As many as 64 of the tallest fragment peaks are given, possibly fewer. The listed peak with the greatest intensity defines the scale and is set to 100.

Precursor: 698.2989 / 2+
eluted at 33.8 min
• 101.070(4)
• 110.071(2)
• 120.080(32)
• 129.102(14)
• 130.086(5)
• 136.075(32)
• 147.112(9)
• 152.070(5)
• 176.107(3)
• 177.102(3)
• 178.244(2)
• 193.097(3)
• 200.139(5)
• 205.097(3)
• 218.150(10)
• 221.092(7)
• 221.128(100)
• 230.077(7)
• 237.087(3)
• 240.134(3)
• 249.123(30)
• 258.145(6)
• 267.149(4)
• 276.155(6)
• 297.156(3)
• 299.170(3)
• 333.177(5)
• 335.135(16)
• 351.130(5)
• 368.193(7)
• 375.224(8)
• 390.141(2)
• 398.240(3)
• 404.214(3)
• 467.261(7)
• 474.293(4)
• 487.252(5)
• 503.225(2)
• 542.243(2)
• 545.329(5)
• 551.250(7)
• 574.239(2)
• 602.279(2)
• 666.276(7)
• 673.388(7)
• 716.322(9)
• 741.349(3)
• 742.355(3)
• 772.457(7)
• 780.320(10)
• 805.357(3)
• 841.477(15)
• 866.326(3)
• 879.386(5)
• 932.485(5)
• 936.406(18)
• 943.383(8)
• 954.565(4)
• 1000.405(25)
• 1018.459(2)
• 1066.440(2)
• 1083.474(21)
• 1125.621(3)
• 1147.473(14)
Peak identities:
147.112,y1
218.150,y2
333.177,y3
404.214,y4
551.250,y5
666.276,y6
780.320,y7
943.383,y8
1000.405,y9
1147.473,y10
574.239,y10²⁺
249.123,b2
129.102,y1-H2O
130.086,y1-NH3
200.139,y2-H2O
487.252,y5-CH4SO
602.279,y6-CH4SO
716.322,y7-CH4SO
879.386,y8-CH4SO
936.406,y9-CH4SO
1083.474,y10-CH4SO
542.243,y10-CH4SO²⁺
221.128,a2
368.193,a3
177.102,int FG-CO
193.097,int GY-CO
205.097,int FG
221.092,int GY
230.077,int ND
335.135,int GYN
120.080,immonium F
136.075,immonium Y
Candidate peptides:
- TFFGYNDM[Oxidation]ADAK - 0.99
Precursor error: +1.4 ppm; Bonds covered: 10 of 11; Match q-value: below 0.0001; Neutral mass: 1394.583 Da

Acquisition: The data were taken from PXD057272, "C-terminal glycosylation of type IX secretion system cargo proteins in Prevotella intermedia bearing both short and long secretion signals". Organism of origin: Prevotella intermedia ATCC 25611 = DSM 20706. Recorded for this sample: strain: ATCC 25611; medium: brain-heart infusion and tryptic soy broth with hemin, vitamin K and cysteine; time: 24 h growth. Proteolysis was carried out with trypsin. What were the spectra measured on? Orbitrap Fusion Lumos.